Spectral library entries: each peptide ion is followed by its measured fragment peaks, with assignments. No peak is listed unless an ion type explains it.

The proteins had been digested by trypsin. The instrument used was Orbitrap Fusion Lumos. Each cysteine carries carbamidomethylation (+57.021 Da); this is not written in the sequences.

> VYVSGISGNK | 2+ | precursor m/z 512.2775
129.102	44	y1-18
130.086	14	y1-17
136.076	73	imm(Y)
147.113	25	y1
235.144	95	a2
244.130	9	y2-17
261.156	8	y2
263.139	46	b2
405.209	19	y4
518.297	7	y5
575.312	20	y6
662.343	87	y7
743.407	7	y8-18
761.413	100	y8
924.479	30	y9
Probability: 0.99

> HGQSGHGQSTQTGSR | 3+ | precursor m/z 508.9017
175.119	17	y1
195.088	26	b2
225.098	22	b5-18(2+)
302.633	34	b6(2+)
319.171	18	y3
331.144	21	b7(2+)
420.219	23	y4
429.681	17	b9-18(2+)
467.198	39	b5
548.282	28	y5
649.318	32	y6
694.313	49	y14(2+)
736.352	71	y7
864.420	33	y8
904.406	29	y9-17
921.434	100	y9
Probability: 0.99

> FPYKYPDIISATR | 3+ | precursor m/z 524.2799
136.073	19	imm(Y)
175.119	47	y1
217.136	18	a2
245.131	19	b2
259.142	8	y2-17
347.203	11	y3
398.703	9	b6(2+)
434.235	100	y4
547.317	58	y5
552.282	11	internal PYKY
660.414	14	y6
699.350	8	b5
764.357	19	internal PYKYPD
872.479	62	y8
911.428	16	b7
1024.515	23	b8
1035.549	17	y9
Probability: 0.99